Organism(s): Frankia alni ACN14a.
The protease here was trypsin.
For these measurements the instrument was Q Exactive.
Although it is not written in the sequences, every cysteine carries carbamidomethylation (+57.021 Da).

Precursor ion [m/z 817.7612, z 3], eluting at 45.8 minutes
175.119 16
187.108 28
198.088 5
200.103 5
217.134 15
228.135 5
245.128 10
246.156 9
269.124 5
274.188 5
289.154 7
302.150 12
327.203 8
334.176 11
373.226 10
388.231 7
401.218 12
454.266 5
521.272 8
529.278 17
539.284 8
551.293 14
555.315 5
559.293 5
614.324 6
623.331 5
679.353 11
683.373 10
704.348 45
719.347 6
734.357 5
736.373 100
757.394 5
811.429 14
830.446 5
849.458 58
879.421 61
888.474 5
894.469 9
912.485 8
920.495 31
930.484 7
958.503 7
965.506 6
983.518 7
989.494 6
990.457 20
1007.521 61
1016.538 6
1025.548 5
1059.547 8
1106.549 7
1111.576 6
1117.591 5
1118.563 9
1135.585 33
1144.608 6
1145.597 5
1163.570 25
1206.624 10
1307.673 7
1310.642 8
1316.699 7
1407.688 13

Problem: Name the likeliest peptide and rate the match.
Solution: SVFPTKLDGAQTAQSAIGQYNVR, 99%

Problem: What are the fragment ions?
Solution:
175.119,y1+
274.188,y2+
388.231,y3+
551.293,y4+
679.353,y5+
736.373,y6+
849.458,y7+
920.495,y8+
1007.521,y9+
1135.585,y10+
1206.624,y11+
1307.673,y12+
1059.547,y20++
187.108,b2+
334.176,b3+
888.474,b8+
1016.538,b10+
1144.608,b11+
623.331,b12++
719.347,y6-NH3+
1118.563,y10-NH3+
559.293,y10-H2O++
614.324,b12-H2O++
200.103,internal AQ
217.134,internal FP-CO
245.128,internal FP
327.203,internal PTK
555.315,internal PTKLD
Probable co-eluting peptide: AGVPFGVQPQDSTGFK (2+), giving b3+ 228.135, b6+ 529.278, y5+ 539.284, y8+ 879.421, y10+ 1106.549, y11+ 1163.570, y12+ 1310.642, y13+ 1407.688